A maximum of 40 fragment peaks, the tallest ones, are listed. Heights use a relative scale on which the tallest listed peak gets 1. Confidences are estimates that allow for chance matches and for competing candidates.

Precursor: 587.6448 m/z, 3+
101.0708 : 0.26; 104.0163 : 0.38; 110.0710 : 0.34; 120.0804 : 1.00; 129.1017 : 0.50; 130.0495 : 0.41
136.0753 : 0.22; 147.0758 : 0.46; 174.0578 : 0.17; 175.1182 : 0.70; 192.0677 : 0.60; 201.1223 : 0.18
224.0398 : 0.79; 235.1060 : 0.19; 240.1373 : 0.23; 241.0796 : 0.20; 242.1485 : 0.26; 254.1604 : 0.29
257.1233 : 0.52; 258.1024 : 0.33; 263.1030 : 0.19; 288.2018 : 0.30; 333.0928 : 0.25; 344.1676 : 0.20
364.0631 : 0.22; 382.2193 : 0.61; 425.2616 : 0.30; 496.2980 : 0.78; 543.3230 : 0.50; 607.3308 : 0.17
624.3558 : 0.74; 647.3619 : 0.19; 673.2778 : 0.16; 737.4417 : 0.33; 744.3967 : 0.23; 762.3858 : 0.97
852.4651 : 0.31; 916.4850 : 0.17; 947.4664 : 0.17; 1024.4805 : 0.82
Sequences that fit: {"RPQPPADFDLQAHIR": "99%"}
PTMs: none
Formula: C78H121N25O22
Explained intensity: 57%
Precursor neutral mass: 1759.913 Da
Residues the ladder does not order: R1-P2, P5-A6
Labelled peaks: 175.12 = y1 +R, 288.20 = y2 +I, 425.26 = y3 +H, 496.30 = y4 +A, 624.36 = y5 +Q, 737.44 = y6 +L, 852.47 = y7 +D, 254.16 = b2 +RP, 382.22 = b3 +Q, 240.14 = b4^2 +P, 647.36 = b6 +PA, 762.39 = b7 +D, 1024.48 = b9 +FD, 607.33 = y5-NH3, 235.11 = int. DF-CO, 242.15 = int. LQ, 263.10 = int. DF, 101.07 = imm Q, 110.07 = imm H, 120.08 = imm F

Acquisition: Cleaved with trypsin. Note that the instrument was Q Exactive HF.